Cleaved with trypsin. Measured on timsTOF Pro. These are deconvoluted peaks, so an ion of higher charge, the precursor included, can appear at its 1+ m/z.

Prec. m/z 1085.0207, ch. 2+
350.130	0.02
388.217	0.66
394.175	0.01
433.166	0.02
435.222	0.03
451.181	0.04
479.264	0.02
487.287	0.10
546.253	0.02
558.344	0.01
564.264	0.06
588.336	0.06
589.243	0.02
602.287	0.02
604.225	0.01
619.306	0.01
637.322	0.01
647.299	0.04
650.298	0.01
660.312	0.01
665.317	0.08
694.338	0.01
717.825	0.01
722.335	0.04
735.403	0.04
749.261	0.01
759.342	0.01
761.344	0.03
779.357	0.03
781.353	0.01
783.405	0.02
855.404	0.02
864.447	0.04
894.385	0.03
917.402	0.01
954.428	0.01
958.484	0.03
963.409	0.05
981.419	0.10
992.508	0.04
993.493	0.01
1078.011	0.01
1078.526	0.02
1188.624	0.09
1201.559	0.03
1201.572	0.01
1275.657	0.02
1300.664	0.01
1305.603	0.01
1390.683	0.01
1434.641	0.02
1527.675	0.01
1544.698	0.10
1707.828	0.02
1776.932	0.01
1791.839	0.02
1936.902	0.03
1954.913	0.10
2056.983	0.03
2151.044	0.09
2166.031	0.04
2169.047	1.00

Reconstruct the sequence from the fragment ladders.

Converting the precursor at m/z 1085.0207 (2+) to neutral mass gives 2168.027 Da.

Take water plus a proton (19.018) as the start and read the y series from the C-terminus:
y? 388.217: +369.199 = an unassigned stretch
y? 487.287: +99.070 = V
y? 588.336: +101.049 = T
y? 735.403: +147.067 = F
y? 864.447: +129.044 = E
y? 992.508: +128.061 = Q
y? 1188.624: +196.116 = maybe P + V; order not shown
y? 1275.657: +87.033 = S
y? 1390.683: +115.026 = a mass that would fit D
y? 1791.839: +401.156 = an unassigned stretch
y? 1954.913: +163.074 = Y
The whole peptide (MH+) lies 214.12 above the last y ion, matching maybe L/I + T; order not shown

b ions: N-terminus first, starting mass one proton (1.007):
b? 435.222: +434.215 = an unassigned stretch
b? 564.264: +129.042 = E
b? 665.317: +101.053 = T
b? 722.335: +57.018 = G
b? 779.357: +57.022 = G
b? 894.385: +115.028 = a mass that would fit D
b? 981.419: +87.034 = S
b? 1305.603: +324.184 = an unassigned stretch
b? 1434.641: +129.038 = E

Between the cleavages of b 435.222 and y 1791.839, by the precursor mass: 57.02 = G

The steps fix <214.12>YGETGG<115.028>S<196.116>QEFTV<369.199>, where a mass stands for residues that they leave open.

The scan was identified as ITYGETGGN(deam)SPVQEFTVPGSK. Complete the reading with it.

214.12 = IT (calculated 214.132)
115.028 = N(deam) (calculated 115.027)
196.116 = PV (calculated 196.121)
369.199 = PGSK (calculated 369.201)
Its calculated mass is 2168.027 Da, and the precursor gives 2168.027.

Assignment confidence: 99%
Assignments: prec = 2169.047, y4 = 388.217, y19 = 1954.913, y5 = 487.287, b10 = 981.419, y11 = 1188.624, b6 = 665.317, y6 = 588.336, b5 = 564.264, b10-H2O = 963.409, y7 = 735.403, b7 = 722.335, internal TYGE = 451.181, y8 = 864.447, b6-H2O = 647.299, y9 = 992.508, y19-H2O = 1936.902, b9 = 894.385, b4 = 435.222, b8-H2O = 761.344, b8 = 779.357, b5-H2O = 546.253, y18 = 1791.839, b14 = 1434.641, y12 = 1275.657, b13 = 1305.603, y13 = 1390.683, a7 = 694.338, a6 = 637.322